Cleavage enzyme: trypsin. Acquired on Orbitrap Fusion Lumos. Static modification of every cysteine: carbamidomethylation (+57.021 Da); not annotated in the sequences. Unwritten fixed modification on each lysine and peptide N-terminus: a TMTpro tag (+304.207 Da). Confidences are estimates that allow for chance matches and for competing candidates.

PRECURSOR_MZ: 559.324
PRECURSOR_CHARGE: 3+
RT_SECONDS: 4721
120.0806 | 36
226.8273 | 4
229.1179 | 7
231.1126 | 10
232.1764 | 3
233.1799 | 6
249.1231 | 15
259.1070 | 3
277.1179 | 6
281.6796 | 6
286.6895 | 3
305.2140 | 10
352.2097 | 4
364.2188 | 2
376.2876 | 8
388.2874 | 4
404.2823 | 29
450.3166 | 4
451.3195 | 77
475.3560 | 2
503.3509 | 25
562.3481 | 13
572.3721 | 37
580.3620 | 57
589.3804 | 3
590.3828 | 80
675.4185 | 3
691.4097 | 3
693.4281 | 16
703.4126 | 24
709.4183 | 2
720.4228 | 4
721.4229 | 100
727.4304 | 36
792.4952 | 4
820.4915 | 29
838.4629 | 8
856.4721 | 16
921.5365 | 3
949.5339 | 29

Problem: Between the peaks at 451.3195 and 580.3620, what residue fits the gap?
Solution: Peak-to-peak difference 129.0425; matches glutamate (E), residue mass 129.0426.

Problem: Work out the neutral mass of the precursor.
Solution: 1674.950 Da, i.e. (m/z − 1.00728) × 3.

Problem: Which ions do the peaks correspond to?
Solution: 120.0806 (imm(F)), 229.1179 (internal-VE), 249.1231 (internal-EF-CO), 259.1070 (internal-EF-H2O), 277.1179 (internal-EF), 281.6796 (y2-H2O++), 305.2140 (intact tag), 364.2188 (y3++), 376.2876 (a1), 404.2823 (b1), 451.3195 (y1), 475.3560 (a2), 503.3509 (b2), 562.3481 (y2-H2O), 572.3721 (b3-H2O), 580.3620 (y2), 590.3828 (b3), 693.4281 (a4), 703.4126 (b4-H2O), 709.4183 (y3-H2O), 721.4229 (b4), 727.4304 (y3), 792.4952 (a5), 820.4915 (b5), 838.4629 (y4-H2O), 856.4721 (y4), 921.5365 (a6), 949.5339 (b6)

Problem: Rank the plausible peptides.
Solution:
1. VVSMVEFEK: almost certain

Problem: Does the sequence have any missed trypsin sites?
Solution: Zero missed sites.

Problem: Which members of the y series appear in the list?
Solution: y1, y2, y3 and y4.